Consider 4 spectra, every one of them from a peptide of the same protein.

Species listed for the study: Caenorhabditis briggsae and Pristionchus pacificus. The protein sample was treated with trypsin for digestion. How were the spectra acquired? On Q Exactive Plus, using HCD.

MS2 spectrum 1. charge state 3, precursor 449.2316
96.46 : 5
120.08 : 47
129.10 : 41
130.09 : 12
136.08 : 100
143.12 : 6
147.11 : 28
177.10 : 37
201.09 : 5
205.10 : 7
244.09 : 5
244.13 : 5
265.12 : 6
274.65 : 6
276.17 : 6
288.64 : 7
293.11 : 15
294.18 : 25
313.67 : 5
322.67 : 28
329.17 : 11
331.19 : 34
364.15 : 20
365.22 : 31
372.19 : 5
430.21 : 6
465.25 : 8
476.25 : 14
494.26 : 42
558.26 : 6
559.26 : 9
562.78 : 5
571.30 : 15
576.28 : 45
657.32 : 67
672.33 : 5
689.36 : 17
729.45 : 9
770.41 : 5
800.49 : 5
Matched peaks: 120.08 [Imm-F] | 129.10 [y1-H2O+] | 130.09 [y1-NH3+] | 136.08 [Imm-Y] | 147.11 [y1+] | 177.10 [a2+] | 201.09 [int EA] | 205.10 [b2+] | 244.09 [int DQ] | 244.13 [int KD] | 265.12 [int YE-CO] | 276.17 [y2-H2O+] | 288.64 [b5++] | 293.11 [int YE] | 294.18 [y2+] | 329.17 [y5++] | 364.15 [int YEA] | 365.22 [y3+] | 372.19 [int KDQ] | 430.21 [b4-H2O+] | 476.25 [y4-H2O+] | 494.26 [y4+] | 558.26 [b5-H2O+] | 559.26 [b5-NH3+] | 562.78 [y9-NH3++] | 571.30 [y9++] | 576.28 [b5+] | 657.32 [y5+] | 672.33 [b6-NH3+] | 689.36 [b6+] | 770.41 [y6+]
Interpretation: GFKDQIYEAFK
Reliability: 0.99
Also possible: nothing close

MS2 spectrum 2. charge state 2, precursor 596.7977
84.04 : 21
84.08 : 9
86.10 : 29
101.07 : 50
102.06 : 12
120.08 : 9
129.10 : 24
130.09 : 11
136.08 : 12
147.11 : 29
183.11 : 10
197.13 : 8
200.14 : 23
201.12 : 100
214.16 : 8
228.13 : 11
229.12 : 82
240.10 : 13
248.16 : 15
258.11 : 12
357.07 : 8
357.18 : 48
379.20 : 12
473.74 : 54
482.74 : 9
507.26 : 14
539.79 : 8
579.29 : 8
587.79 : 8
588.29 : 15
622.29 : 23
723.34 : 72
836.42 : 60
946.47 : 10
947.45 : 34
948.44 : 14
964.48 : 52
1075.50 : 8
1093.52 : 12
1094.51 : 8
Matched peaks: 84.04 [Imm-E-H2O] | 84.08 [Imm-K-NH3] | 86.10 [Imm-L/I] | 101.07 [Imm-Q] | 102.06 [Imm-E] | 129.10 [y1-H2O+] | 130.09 [y1-NH3+] | 147.11 [y1+] | 201.12 [a2+] | 229.12 [b2+] | 240.10 [int EQ-H2O] | 248.16 [y2+] | 258.11 [int EQ] | 357.18 [b3+] | 379.20 [y3+] | 473.74 [y8-H2O++] | 482.74 [y8++] | 507.26 [y4+] | 587.79 [precursor-H2O++] | 622.29 [y5+] | 723.34 [y6+] | 836.42 [y7+] | 946.47 [y8-H2O+] | 947.45 [y8-NH3+] | 964.48 [y8+] | 1075.50 [y9-H2O+] | 1093.52 [y9+]
Interpretation: VEQLTDQMTK
Reliability: 0.99
Also possible: nothing close

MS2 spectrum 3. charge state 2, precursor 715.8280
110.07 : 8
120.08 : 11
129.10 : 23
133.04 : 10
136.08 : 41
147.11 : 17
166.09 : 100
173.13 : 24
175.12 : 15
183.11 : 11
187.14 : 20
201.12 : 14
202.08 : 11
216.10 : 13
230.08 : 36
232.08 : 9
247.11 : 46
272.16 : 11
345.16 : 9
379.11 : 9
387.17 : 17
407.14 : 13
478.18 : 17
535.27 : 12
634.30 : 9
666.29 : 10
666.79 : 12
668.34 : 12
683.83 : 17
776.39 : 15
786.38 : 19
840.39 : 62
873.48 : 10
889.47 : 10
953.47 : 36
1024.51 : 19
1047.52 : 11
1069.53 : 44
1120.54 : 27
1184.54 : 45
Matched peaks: 120.08 [Imm-F] | 129.10 [y1-H2O+] | 133.04 [Imm-C(cam)] | 147.11 [y1+] | 183.11 [b2-CH4SO+] | 247.11 [b2+] | 345.16 [int C(cam)AL] | 379.11 [int M(ox)C(cam)A] | 407.14 [b3+] | 478.18 [b4+] | 634.30 [y11-CH4SO++] | 666.29 [y11++] | 666.79 [y11++ iso1] | 668.34 [y5+] | 683.83 [precursor-CH4SO++] | 776.39 [y7-CH4SO+] | 840.39 [y7+] | 953.47 [y8+] | 1024.51 [y9+] | 1120.54 [y10-CH4SO+] | 1184.54 [y10+]
Interpretation: VM(ox)C(cam)ALGDFM(ox)NIK
Reliability: 0.99
Also possible: nothing close

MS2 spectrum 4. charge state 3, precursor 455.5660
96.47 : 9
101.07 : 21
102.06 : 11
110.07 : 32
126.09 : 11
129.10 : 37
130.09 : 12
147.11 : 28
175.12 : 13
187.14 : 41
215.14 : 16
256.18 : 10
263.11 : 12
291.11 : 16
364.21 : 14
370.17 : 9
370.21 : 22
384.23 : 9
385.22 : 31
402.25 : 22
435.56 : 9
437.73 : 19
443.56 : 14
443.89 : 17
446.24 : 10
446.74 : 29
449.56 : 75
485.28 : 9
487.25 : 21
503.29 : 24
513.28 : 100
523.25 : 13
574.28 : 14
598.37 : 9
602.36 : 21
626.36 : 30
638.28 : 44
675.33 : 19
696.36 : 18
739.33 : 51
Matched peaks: 101.07 [Imm-Q] | 102.06 [Imm-E] | 129.10 [y1-H2O+] | 130.09 [y1-NH3+] | 147.11 [y1+] | 187.14 [int LT-CO] | 215.14 [int LT] | 256.18 [b2+] | 364.21 [b6++] | 370.17 [y6++] | 385.22 [b3+] | 449.56 [precursor-H2O+++] | 485.28 [a4+] | 513.28 [b4+] | 523.25 [y4+] | 574.28 [y5-CH4SO+] | 598.37 [a5+] | 626.36 [b5+] | 638.28 [y5+] | 675.33 [y6-CH4SO+] | 739.33 [y6+]
Interpretation: RVEQLTDQM(ox)TK
Reliability: 0.99
Also possible: nothing close

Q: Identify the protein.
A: Eukaryotic initiation factor 4A (WBGene00089797, A0A454XQC8, Pristionchus pacificus).

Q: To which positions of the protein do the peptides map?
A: VMCALGDFMNIK (125-136), GFKDQIYEAFK (196-206), RVEQLTDQMTK (289-299), VEQLTDQMTK (290-299).

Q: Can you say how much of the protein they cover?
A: 34/411 residues (8%).